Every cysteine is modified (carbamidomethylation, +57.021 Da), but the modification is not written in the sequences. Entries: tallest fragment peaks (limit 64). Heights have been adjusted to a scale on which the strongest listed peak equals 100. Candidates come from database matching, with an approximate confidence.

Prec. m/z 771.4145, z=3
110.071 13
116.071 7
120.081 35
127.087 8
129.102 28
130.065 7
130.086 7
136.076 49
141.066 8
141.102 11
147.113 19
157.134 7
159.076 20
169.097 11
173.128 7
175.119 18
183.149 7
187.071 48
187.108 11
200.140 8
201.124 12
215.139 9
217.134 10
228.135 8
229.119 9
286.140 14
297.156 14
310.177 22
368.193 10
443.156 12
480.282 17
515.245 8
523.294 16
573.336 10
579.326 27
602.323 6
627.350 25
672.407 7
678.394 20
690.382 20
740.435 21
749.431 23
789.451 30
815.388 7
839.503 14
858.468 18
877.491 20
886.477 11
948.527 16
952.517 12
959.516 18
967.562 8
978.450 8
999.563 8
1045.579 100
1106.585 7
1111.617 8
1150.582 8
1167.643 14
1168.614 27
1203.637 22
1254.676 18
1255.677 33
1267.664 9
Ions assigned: 120.081 is imm. F | 136.076 is imm. Y | 141.102 is int PA-CO | 169.097 is int PA | 175.119 is y1 | 201.124 is int EV-CO | 228.135 is int AVG | 229.119 is int EV | 286.140 is int DVA | 297.156 is int PAQ | 368.193 is int PAQA | 523.294 is y10++ | 579.326 is y5 | 678.394 is y6 | 690.382 is b6 | 749.431 is y7 | 789.451 is b7 | 877.491 is y8 | 948.527 is y9 | 952.517 is b8 | 1045.579 is y10 | 1150.582 is b10-H2O | 1255.677 is y12-H2O | 1267.664 is b11
Peptide: KYDVALVYSEVPAQAVGVFTR, probability 99%
Mods: none; Elemental formula: C107H166N26O31; Monoisotopic mass: 2311.2212 Da; Error: +0.2 ppm; Explained intensity: 49%; Bond coverage: 10 of 20; Cleavage: one end was not made by the enzyme; Order taken from the database: K1-L6, S9-V11, G17-T20

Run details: The proteins were cleaved with trypsin. Fragmentation by HCD; spectra measured on Orbitrap Exploris 480.